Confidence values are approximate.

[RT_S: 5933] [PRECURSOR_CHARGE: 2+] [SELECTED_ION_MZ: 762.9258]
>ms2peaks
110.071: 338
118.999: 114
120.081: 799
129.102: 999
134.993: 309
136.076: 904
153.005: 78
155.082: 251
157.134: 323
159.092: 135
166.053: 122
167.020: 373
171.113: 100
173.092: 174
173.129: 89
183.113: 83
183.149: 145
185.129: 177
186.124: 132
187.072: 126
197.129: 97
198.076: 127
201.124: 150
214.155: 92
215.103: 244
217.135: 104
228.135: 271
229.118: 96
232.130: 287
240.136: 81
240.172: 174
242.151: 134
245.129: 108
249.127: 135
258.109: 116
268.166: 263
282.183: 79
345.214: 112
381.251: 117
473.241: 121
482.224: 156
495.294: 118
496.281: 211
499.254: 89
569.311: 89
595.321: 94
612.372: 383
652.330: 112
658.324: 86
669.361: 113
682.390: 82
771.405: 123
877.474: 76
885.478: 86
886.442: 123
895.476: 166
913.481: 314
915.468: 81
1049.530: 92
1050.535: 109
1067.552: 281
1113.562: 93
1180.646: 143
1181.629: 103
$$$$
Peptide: QLAGELGPFPGILNV (99%)
Mass error: +1.5 ppm | Backbone bonds with an ion: 7 of 14 | Protein: Aldehyde dehydrogenase family 16 member A1 (ALDH16A1, Q8IZ83) | Protein positions: 212-226 | Protein's organism: Homo sapiens | Order taken from the database: Q1-L2, A3-E5, L6-G7, P8-F9, P10-G11, N14-V15
Assignments: 120.081 = imm. F | 214.155 = a_2 | 215.103 = y_2-NH3 | 232.130 = y_2 | 242.151 = b_2 | 258.109 = int(AGE) | 268.166 = int(LGP) | 345.214 = y_3 | 381.251 = int(PGIL) | 482.224 = b_5-NH3 | 495.294 = int(PGILN) | 499.254 = b_5 | 612.372 = y_6 | 652.330 = b_7-NH3 | 669.361 = b_7 | 895.476 = b_9-H2O | 913.481 = b_9 | 1050.535 = b_11-NH3 | 1067.552 = b_11 | 1180.646 = b_12

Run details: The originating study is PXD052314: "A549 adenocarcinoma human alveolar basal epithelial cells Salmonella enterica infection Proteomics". Species listed for the study: Escherichia coli and Homo sapiens. The sample: strain: A549; material: cells. The samples were not digested with a protease. Data were collected with HCD fragmentation on Orbitrap Exploris 480.